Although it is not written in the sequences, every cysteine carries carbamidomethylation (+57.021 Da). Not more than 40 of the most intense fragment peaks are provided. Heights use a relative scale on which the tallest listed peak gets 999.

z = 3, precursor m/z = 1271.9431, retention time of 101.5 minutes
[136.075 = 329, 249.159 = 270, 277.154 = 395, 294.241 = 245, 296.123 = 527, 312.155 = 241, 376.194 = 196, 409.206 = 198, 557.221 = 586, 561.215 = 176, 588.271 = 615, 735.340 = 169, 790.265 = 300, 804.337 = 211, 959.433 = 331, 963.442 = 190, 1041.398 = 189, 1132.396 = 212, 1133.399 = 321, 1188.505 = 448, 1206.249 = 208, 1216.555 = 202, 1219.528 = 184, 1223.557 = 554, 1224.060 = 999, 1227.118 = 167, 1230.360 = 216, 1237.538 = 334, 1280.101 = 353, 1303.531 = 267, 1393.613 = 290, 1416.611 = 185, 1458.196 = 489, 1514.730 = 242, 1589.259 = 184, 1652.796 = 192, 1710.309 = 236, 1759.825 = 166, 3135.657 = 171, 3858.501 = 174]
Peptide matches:
* AGAPVDEFINQLLPYLEEGDIIIDGGN[Deamidated]SHFPDSNR, very likely
Formula: C169H253N43O58 | Error: -2.5 ppm | Explained intensity: 41% | Backbone bonds with an ion: 9 of 34 | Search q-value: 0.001 | Precursor neutral mass: 3812.807 Da
Fragment annotation: y3 (376.194) | y5 (588.271) | y6 (735.340) | y8 (959.433) | y11 (1188.505) | y12 (1303.531) | y13 (1416.611) | y22++ (1223.557) | y23++ (1280.101) | y18-H2O++ (963.442) | internal PVD (312.155) | Imm-Y (136.075) | y22++ iso1 (1224.060)

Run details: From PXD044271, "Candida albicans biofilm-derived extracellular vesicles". Sample from Candida albicans. Proteomic identification of proteins carried by extracellular vesicles isolated from 48-h biofilms of Candida albicans, used to study the vesicles' roles in caspofungin tolerance, biofilm detachment and proteolytic activity. The deposited run covers vesicles from strain SC5314. The sample: strain: SC5314; material: biofilm-derived extracellular vesicles; medium: RPMI 1640 with HEPES; time: 48 h biofilm growth. Proteins were digested with trypsin. The spectra were recorded on Q Exactive HF.